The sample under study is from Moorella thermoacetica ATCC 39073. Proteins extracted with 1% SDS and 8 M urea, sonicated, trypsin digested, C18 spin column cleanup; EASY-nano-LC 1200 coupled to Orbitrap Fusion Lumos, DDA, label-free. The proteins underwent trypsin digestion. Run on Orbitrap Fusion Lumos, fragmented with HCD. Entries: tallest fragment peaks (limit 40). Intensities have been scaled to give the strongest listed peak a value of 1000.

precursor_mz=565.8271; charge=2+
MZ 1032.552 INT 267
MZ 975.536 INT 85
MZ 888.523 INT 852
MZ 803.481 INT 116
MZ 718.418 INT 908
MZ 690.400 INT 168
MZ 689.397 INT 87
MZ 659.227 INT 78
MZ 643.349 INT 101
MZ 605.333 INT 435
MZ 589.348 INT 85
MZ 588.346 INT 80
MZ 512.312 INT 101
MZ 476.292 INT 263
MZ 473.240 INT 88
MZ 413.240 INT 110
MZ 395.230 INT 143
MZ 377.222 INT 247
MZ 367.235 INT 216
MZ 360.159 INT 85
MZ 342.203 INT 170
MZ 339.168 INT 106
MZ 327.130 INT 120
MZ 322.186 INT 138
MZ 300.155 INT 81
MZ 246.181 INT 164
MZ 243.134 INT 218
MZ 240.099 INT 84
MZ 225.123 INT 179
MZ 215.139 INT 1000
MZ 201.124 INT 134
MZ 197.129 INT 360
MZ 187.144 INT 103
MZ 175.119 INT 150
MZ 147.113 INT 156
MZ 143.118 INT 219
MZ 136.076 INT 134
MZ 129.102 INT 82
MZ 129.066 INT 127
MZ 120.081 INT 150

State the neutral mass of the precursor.
With 1.00728 as the proton mass, (m/z − 1.00728) × 2 = 1129.640 Da.

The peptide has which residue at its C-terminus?
Lysine [K].

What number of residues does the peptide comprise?
It has 10 residues.

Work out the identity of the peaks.
y1 (147.113), y2 (246.181), y3 (377.222), y4 (476.292), y5 (605.333), y6 (718.418), y8 (888.523), b2 (243.134), b3 (300.155), b4 (413.240), y1-H2O (129.102), b2-H2O (225.123), b4-H2O (395.230), a2 (215.139), internal LEV (342.203), internal EVM (360.159), internal LEVM (473.240)

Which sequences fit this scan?
#1 EIGLLEVMVK | very high, 99%